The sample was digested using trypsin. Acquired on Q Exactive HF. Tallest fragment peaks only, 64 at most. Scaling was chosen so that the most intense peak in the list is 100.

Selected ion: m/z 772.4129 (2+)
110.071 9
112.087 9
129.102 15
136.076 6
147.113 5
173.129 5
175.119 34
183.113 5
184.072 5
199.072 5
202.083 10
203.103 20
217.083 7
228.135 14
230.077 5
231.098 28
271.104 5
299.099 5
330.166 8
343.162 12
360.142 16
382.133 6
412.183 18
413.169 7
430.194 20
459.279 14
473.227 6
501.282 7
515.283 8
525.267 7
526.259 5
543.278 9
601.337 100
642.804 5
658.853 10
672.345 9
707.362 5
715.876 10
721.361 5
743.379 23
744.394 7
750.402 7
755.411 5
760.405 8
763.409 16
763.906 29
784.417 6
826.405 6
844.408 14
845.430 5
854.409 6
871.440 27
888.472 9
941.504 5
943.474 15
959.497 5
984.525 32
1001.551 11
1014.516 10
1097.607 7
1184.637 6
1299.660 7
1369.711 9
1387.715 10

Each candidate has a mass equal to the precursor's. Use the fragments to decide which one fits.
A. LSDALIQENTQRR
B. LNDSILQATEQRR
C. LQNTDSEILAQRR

Option B, LNDSILQATEQRR.

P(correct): 99%
Fragment annotation: 175.12 = y1; 459.28 = y3; 760.41 = y6; 888.47 = y7; 1001.55 = y8; 501.28 = y8 2+; 601.34 = y10 2+; 658.85 = y11 2+; 715.88 = y12 2+; 228.14 = b2; 343.16 = b3; 430.19 = b4; 543.28 = b5; 784.42 = b7; 1369.71 = b12; 672.35 = y5-NH3; 743.38 = y6-NH3; 871.44 = y7-NH3; 984.53 = y8-NH3; 1097.61 = y9-NH3; 1184.64 = y10-NH3; 1299.66 = y11-NH3; 707.36 = y12-NH3 2+; 412.18 = b4-H2O; 413.17 = b4-NH3; 525.27 = b5-H2O; 515.28 = a5; 763.41 = p-H2O 2+; 763.91 = p-NH3 2+; 202.08 = ND-CO internal; 203.10 = TE-CO internal; 230.08 = ND internal; 231.10 = TE internal; 112.09 = imm R-NH3